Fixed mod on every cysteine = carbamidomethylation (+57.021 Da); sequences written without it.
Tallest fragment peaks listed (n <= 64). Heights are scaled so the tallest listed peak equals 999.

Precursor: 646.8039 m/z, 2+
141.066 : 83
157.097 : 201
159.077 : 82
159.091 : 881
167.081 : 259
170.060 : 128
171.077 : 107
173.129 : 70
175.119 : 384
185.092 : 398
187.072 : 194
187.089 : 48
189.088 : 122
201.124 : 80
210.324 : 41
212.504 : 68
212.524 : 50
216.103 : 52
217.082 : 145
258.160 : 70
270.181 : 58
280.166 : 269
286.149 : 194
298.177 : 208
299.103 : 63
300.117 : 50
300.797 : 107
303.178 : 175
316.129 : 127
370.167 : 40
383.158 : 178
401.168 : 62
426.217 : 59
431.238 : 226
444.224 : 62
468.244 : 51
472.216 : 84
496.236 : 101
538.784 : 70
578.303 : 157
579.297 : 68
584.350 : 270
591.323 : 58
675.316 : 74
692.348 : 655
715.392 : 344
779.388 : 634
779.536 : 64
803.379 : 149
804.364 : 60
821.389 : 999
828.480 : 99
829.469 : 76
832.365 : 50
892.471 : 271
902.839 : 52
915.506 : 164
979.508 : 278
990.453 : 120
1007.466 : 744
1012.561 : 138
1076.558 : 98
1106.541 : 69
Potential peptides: {"ADVWENFQQR": 0.99}
Error: -1.0 ppm | Species: Rattus norvegicus | Order not shown by the fragments: A1-D2
Peak annotations: 175.119 (y1), 303.178 (y2), 431.238 (y3), 578.303 (y4), 692.348 (y5), 821.389 (y6), 1007.466 (y7), 1106.541 (y8), 187.072 (b2), 472.216 (b4), 286.149 (y2-NH3), 675.316 (y5-NH3), 803.379 (y6-H2O), 804.364 (y6-NH3), 990.453 (y7-NH3), 159.077 (a2), 444.224 (a4), 316.129 (internal WE), 159.091 (immonium W)
Probable second peptide in the scan: TDPSIMGGM(+15.99)IVR, charge 2, m/z 646.82; its peaks: 217.082 (b2), 401.168 (b4), 779.388 (y7), 892.471 (y8), 979.508 (y9), 1076.558 (y10)

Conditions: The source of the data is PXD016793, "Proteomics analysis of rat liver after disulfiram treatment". Taxon: Rattus norvegicus. The sample: strain: Sprague-Dawley; material: liver; treatment: disulfiram; dose: 100 mg/kg body weight; medium: standard diet; time: 12 weeks. The digestion used trypsin. The spectra come from Q Exactive, and fragmentation was by HCD.